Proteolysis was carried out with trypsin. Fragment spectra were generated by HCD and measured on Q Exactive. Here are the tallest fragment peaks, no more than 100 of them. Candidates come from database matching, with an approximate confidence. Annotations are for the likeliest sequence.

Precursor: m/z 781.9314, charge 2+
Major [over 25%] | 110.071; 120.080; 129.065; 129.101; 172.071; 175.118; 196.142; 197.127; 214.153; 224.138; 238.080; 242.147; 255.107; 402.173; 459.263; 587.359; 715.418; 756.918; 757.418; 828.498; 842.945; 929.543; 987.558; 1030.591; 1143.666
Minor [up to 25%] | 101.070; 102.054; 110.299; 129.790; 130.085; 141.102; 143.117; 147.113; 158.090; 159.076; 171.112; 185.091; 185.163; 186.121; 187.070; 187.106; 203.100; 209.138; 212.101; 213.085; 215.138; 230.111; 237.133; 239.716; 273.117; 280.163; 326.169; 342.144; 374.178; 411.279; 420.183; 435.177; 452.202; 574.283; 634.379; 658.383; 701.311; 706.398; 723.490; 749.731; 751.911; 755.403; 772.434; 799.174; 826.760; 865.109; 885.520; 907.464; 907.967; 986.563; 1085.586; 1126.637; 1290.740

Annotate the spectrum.
y1 +R: 175.118
y4 +GQV: 459.263
y5 +K: 587.359
y6 +Q: 715.418
y7 +L: 828.498
y8 +T: 929.543
y9 +T: 1030.591
y10 +L: 1143.666
y11 +F: 1290.740
b1 +[Carbamyl]-Q: 172.071
b2 +T: 273.117
b3 +F: 420.183
y1-NH3: 158.090
y10-NH3: 1126.637
b2-H2O: 255.107
b3-H2O: 402.173
immonium Q: 101.070
immonium F: 120.080

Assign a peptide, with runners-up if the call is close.
[Carbamyl]-QTFLTTLQKGQVR
ID confidence: high, 90%

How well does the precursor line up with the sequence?
m/z calculated: 781.9361. Resulting error: -6.0 ppm.

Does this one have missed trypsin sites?
Yes: after K9 (1 in all).